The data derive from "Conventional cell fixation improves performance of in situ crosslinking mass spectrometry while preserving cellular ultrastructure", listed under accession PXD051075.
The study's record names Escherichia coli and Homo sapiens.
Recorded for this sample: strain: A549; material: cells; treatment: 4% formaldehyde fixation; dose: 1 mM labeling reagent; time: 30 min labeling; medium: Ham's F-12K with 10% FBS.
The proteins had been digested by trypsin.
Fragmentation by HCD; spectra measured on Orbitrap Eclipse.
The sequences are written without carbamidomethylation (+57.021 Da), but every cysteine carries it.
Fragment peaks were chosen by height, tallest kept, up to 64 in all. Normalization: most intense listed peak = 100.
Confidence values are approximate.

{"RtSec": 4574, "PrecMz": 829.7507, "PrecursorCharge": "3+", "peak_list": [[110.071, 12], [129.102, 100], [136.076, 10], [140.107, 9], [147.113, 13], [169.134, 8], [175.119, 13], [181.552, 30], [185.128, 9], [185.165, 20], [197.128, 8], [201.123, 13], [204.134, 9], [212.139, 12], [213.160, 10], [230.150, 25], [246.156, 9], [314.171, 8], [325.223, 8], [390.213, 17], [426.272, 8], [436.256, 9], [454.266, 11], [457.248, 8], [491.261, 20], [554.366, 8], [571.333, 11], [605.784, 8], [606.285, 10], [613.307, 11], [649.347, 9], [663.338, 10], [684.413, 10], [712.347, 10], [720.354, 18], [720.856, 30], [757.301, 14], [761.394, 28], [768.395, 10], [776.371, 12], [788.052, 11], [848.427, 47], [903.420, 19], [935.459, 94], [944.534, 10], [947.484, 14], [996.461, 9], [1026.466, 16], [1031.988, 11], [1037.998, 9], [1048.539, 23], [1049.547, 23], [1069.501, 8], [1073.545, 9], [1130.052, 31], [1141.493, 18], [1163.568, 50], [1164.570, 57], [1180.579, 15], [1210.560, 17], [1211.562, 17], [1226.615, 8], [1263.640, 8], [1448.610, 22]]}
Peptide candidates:
1. KTPVKEPN[Deamidated]SENVDISSGGGVTGWK - uncertain
2. KTPVKEPNSEN[Deamidated]VDISSGGGVTGWK - outside chance
The site of the modification is ambiguous.
Protein match: Ras-related protein Rab-10 (RAB10, P61026) | Protein positions: 173-196 | Neutral mass: 2486.230 Da
Peak identities, taking the likeliest candidate: 129.102 = y1-H2O+ | 935.459 = y10+ | 1164.570 = y12+ 13C | 1163.568 = y12+ | 848.427 = y9+ | 720.856 = b13++ 13C | 761.394 = y8+ | 230.150 = b2+ | 1049.547 = y11+ 13C | 1048.539 = y11+ | 491.261 = y4+ | 720.354 = b13++ | 390.213 = y3+ | 147.113 = y1+ | 212.139 = b2-H2O+ | 613.307 = b11++ | 454.266 = int(PVKE) | 554.366 = b5+ | 426.272 = b4+ | 325.223 = int(PVK)